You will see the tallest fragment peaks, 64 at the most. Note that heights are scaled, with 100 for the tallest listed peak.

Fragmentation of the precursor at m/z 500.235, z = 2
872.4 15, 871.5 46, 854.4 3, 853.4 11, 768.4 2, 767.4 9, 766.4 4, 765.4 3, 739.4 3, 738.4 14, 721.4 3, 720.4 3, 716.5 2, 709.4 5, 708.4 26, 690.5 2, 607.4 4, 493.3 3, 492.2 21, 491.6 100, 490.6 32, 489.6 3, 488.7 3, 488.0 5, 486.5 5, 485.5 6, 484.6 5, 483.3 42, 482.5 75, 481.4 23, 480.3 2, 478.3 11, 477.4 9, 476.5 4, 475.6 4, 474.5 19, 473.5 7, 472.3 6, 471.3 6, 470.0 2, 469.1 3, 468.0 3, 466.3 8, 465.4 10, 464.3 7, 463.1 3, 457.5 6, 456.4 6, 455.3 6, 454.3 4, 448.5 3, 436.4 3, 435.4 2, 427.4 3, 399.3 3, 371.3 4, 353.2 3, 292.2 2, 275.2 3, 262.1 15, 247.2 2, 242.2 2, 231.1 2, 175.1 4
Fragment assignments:
ion	m/z
y2	262.1
y4	478.3
y6	708.4
y7	871.5
b2	292.2
b6	738.4
b7	853.4
b2-NH3	275.2
b6-H2O	720.4
b6-NH3	721.4
precursor-H2O++	491.6
y6 iso1	709.4
b6 iso1	739.4
y7 iso1	872.4
Best candidate: KYTESEDK (high)
Elemental formula: C42H66N10O18
Calculated mass: 998.4557 Da
Source protein: Bifunctional NAD(P)H-hydrate repair enzyme (nnrE, A0A1M5ZIQ5)
Residues: 385-392
Measured neutral mass: 998.455 Da

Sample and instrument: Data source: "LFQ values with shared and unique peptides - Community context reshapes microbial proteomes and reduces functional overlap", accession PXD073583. Sample conditions: medium: YCFA medium. Protein cleavage by trypsin. Fragmentation technique: CID. Fragment masses are of low resolution, good to about 0.5 m/z.